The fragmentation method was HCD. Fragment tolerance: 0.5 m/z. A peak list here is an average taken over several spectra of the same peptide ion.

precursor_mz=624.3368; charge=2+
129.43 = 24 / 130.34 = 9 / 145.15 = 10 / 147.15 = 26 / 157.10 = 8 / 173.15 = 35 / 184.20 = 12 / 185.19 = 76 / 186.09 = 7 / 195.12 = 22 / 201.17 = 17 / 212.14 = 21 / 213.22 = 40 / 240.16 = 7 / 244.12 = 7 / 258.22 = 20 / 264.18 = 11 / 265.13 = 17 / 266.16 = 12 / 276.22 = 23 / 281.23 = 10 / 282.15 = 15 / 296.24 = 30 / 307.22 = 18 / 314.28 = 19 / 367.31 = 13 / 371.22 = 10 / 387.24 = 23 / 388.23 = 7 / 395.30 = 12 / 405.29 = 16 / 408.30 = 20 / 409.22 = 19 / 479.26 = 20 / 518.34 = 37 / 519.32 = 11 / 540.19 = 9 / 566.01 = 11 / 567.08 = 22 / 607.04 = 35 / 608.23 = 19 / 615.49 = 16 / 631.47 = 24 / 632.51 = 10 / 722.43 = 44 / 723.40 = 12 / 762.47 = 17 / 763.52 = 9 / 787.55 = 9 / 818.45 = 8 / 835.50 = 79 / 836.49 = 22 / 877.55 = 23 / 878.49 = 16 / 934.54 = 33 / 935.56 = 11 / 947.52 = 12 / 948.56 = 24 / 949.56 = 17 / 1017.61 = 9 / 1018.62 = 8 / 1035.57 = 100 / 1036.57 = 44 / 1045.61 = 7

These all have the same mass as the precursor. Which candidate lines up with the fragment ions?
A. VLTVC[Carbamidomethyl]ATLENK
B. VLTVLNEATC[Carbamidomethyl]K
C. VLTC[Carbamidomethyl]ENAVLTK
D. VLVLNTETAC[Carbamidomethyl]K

B - VLTVLNEATC[Carbamidomethyl]K.

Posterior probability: 99%
Matched peaks: {"y1": 147.15, "a2": 185.19, "b2-H2O": 195.12, "b2": 213.22, "b3-H2O": 296.24, "y2": 307.22, "b3": 314.28, "b4-H2O": 395.30, "y3": 408.30, "y4": 479.26, "y9^2+": 518.34, "precursor-H2O^2+": 615.49, "y6": 722.43, "y6 13C": 723.40, "y7-NH3": 818.45, "y7": 835.50, "y7 13C": 836.49, "y8": 934.54, "y8 13C": 935.56, "y9-H2O": 1017.61, "y9": 1035.57, "y9 13C": 1036.57}